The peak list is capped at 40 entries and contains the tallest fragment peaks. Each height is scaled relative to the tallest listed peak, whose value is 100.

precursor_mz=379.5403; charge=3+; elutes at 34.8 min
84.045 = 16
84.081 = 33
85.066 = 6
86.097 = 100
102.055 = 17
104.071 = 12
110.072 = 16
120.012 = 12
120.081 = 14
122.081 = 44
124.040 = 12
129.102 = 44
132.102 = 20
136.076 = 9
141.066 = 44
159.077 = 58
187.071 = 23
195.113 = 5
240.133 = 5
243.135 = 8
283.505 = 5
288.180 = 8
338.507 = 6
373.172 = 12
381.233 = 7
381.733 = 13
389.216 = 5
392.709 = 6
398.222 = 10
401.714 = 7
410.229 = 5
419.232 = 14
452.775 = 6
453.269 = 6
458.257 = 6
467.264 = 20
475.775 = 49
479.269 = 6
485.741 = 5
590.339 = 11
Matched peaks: 132.102 is y1, 475.775 is y8^2, 187.071 is b2, 243.135 is y2-NH3, 467.264 is y8-NH3^2, 159.077 is a2, 84.045 is immonium E-H2O, 84.081 is immonium K-NH3, 86.097 is immonium L/I, 102.055 is immonium E, 120.081 is immonium F
What it could be:
  GEFRTGKTQI: low, 50%
  GEFRTGKTQL: very low, 10%
  something unlisted: low, 40%
Measured neutral mass: 1135.599 Da

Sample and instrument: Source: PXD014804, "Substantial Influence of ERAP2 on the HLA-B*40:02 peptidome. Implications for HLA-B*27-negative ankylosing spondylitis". In terms of species, the sample is from Homo sapiens. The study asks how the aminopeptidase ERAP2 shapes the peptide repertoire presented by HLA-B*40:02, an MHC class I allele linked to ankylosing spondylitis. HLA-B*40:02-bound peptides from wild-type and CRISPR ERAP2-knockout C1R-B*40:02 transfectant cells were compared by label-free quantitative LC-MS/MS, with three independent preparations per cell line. Experimental condition: strain: HMy2.C1R transfected with HLA-B*40:02; material: B lymphoblastoid cells; extract: HLA class I-bound peptides (W6/32 immunoaffinity, acid elution). Which protease was used? None; the peptides were measured undigested. Spectra were acquired by HCD fragmentation; the instrument was Q Exactive.